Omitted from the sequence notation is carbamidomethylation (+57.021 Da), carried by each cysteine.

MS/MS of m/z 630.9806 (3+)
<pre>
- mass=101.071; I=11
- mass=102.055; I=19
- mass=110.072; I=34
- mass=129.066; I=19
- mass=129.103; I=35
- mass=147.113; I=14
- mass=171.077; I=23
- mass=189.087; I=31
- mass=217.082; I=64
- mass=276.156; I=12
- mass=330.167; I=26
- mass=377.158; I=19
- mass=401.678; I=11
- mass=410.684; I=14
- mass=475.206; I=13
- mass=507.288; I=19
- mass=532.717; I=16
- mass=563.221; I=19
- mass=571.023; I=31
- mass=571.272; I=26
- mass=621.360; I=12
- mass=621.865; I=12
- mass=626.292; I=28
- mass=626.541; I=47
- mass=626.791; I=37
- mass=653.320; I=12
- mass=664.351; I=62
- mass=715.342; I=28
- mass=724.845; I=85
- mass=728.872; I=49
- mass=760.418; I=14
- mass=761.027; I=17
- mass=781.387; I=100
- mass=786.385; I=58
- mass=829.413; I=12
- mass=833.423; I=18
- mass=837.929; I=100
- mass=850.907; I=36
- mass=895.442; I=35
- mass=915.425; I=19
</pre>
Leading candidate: TDLLSREDQGCIQVEK 0.90
Modified residues: only the fixed ones
Error: +2.5 ppm
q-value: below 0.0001
Fragment matches:
ion	m/z
y14++	837.929
y13++	781.387
y12++	724.845
b2	217.082
y15++	895.442
y1-H2O	129.103
a2	189.087
b3	330.167
imm. E	102.055
y7	833.423
y1	147.113
y2	276.156
y14-NH3++	829.413
imm. Q	101.071

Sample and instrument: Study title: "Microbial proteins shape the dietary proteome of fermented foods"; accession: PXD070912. The proteins were cleaved with trypsin. Fragmentation: HCD; instrument: Orbitrap Exploris 480.